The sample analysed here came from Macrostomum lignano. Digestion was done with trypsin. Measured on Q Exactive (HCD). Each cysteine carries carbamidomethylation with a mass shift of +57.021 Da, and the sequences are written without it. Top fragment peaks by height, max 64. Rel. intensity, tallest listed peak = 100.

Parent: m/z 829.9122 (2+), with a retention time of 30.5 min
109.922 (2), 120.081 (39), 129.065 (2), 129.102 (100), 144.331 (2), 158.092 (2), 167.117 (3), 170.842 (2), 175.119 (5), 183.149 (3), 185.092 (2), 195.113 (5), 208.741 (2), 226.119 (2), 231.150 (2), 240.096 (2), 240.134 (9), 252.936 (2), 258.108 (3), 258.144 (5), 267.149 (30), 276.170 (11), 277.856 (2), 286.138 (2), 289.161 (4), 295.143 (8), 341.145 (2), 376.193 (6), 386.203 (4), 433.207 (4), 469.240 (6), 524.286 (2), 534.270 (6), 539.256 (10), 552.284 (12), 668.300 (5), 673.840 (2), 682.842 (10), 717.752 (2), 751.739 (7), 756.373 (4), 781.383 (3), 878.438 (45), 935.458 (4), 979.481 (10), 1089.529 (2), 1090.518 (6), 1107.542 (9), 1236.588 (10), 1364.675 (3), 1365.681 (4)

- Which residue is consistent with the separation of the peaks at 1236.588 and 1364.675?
  Here the gap is 128.087, a match for lysine (K) with its residue mass of 128.095.

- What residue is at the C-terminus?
  R (arginine).

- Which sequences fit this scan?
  {"FFKEQTPIEYSGGR": "firm"}

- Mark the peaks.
  120.081 immonium F; 158.092 y1-NH3; 175.119 y1; 240.096 internal-EQ-H2O; 240.134 internal-KE-H2O; 258.108 internal-EQ; 258.144 internal-KE; 267.149 a2; 276.170 internal-FK; 289.161 y3; 295.143 b2; 376.193 y4; 386.203 internal-KEQ; 524.286 a4; 534.270 b4-H2O; 539.256 y5; 552.284 b4; 668.300 y6; 673.840 y12-H2O++; 682.842 y12++; 756.373 y13++; 781.383 b6; 878.438 b7; 979.481 y9; 1089.529 y10-H2O; 1090.518 y10-NH3; 1107.542 y10; 1236.588 y11; 1364.675 y12; 1365.681 y12 iso1